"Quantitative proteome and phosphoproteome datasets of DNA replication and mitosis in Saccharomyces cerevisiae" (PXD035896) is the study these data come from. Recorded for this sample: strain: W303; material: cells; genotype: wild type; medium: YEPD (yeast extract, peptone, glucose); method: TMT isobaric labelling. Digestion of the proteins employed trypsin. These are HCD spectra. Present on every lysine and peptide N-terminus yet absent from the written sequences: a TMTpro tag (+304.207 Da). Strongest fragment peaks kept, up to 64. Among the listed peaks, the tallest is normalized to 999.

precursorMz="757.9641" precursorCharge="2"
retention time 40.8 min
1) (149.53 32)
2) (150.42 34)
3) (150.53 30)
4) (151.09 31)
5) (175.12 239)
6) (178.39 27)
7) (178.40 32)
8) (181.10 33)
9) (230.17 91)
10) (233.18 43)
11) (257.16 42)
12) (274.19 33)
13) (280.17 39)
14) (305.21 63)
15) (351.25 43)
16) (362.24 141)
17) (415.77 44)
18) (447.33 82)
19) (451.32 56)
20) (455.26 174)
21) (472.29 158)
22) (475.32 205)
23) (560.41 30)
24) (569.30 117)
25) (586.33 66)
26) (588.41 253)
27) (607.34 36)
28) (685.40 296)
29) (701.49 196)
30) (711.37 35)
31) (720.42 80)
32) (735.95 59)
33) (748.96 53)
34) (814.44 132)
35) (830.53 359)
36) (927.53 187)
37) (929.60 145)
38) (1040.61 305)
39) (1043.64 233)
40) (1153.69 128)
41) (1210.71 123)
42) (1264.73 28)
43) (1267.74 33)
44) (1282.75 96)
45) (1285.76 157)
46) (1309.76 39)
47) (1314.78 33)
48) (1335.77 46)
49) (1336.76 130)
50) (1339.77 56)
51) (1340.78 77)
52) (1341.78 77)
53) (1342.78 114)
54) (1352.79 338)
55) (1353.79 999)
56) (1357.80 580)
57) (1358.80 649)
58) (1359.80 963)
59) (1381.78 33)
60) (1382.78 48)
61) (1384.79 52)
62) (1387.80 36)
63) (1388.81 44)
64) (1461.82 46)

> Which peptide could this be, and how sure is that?
GILIEVNPTVR - 99%

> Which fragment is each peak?
175.12 = y1; 257.16 = y2-NH3; 274.19 = y2; 305.21 = intact tag; 362.24 = b1; 447.33 = a2; 455.26 = y4-NH3; 472.29 = y4; 475.32 = b2; 560.41 = a3; 569.30 = y5-NH3; 586.33 = y5; 588.41 = b3; 685.40 = y6; 701.49 = b4; 748.96 = precursor-H2O++; 814.44 = y7; 830.53 = b5; 927.53 = y8; 929.60 = b6; 1040.61 = y9; 1043.64 = b7; 1153.69 = y10

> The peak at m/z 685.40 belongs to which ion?
The ion y6 gives the peak at m/z 685.40; it corresponds to the last 6 residues (VNPTVR), charge 1+.

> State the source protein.
Ribosomal RNA small subunit methyltransferase NEP1 (EMG1, Q06287), residues 119 to 129.

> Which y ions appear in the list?
y1, y2, y4, y5, y6, y7, y8, y9 and y10.